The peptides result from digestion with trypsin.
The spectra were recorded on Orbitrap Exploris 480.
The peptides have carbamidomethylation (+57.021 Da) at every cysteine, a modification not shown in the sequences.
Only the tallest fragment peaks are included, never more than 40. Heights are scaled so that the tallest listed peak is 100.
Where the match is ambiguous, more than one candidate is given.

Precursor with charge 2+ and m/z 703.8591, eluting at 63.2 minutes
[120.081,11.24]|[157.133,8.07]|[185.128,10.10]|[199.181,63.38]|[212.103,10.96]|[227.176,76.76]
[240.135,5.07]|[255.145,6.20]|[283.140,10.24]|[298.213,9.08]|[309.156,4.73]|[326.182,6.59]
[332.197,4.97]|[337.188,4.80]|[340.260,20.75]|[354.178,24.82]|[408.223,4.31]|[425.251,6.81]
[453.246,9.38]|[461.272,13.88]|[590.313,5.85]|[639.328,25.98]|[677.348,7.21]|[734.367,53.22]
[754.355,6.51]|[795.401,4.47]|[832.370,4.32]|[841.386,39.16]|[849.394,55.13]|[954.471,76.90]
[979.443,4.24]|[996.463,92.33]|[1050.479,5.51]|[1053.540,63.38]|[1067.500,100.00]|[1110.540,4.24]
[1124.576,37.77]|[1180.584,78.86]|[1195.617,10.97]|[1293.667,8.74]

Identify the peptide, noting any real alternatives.
  GGPAAVISDMGIYR (99%)

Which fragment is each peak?
m/z 639.328: y5
m/z 754.355: y6
m/z 841.386: y7
m/z 954.471: y8
m/z 1053.540: y9
m/z 1124.576: y10
m/z 1195.617: y11
m/z 212.103: b3
m/z 283.140: b4
m/z 354.178: b5
m/z 453.246: b6
m/z 255.145: a4
m/z 326.182: a5
m/z 425.251: a6
m/z 240.135: internal PAA
Looks chimeric with: ILLAFDGSENSLK (2+, m/z 703.88): b2 227.176, b3 340.260, y4 461.272, y5 590.313, y6 677.348, y7 734.367, y8 849.394, y9 996.463, y10 1067.500, y11 1180.584, y12 1293.667